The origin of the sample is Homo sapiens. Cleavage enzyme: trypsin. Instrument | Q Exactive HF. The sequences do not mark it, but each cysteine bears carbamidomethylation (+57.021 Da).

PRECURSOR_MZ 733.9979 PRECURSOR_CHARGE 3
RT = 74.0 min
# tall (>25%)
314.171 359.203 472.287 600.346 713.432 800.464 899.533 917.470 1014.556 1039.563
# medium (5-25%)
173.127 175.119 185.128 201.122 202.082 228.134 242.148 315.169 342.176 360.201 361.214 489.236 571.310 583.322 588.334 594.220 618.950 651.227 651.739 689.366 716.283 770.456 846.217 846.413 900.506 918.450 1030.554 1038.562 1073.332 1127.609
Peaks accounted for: y7 (800.464), y5 (600.346), y3 (359.203), y4 (472.287), y6 (713.432), y8 (899.533), y9 (1014.556), y1 (175.119), y3-17 (342.176), y5-17 (583.322), y4-17^2 (228.134), internal SL (201.122), internal SL-28 (173.127), b11^2 (651.227), b7 (846.217), internal LQ (242.148), b9 (1073.332)
Proposed peptide: DAPDHQELNLDVSLQLPSR plus an iron(III) ion in place of three protons (+52.911 Da), site not determined
Reliability: 90%